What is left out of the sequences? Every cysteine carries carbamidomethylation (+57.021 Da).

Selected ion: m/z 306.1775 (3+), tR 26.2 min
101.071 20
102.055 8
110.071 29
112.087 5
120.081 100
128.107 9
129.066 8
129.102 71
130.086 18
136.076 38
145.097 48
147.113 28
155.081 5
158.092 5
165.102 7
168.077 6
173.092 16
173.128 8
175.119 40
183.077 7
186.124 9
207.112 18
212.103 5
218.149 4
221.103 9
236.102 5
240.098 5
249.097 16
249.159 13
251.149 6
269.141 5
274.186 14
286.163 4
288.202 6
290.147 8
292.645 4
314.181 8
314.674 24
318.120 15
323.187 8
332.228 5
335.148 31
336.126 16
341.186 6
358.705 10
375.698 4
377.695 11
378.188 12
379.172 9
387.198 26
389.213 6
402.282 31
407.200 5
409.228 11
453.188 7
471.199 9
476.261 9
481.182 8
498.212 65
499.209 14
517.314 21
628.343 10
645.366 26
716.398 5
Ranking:
- VTAQDVRK (secure, 99%)
Modified residues: none
Formula: C38H69N13O13
Precursor error: -3.4 ppm
Share of listed intensity explained: 36%
Backbone bonds with an ion: 6 of 7
Residues whose order the peaks leave open: V6-R7
Labelled peaks: 147.11 y(1), 402.28 y(3), 517.31 y(4), 645.37 y(5), 323.19 y(5)(2+), 716.40 y(6), 358.71 y(6)(2+), 409.23 y(7)(2+), 129.10 y(1)-H2O, 130.09 y(1)-NH3, 628.34 y(5)-NH3, 314.18 y(5)-H2O(2+), 314.67 y(5)-NH3(2+), 498.21 b(5)-NH3, 173.13 a(2), 101.07 imm Q, 112.09 imm R-NH3

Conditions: The specimen is from Homo sapiens. Protease used: trypsin. Dissociation method: HCD.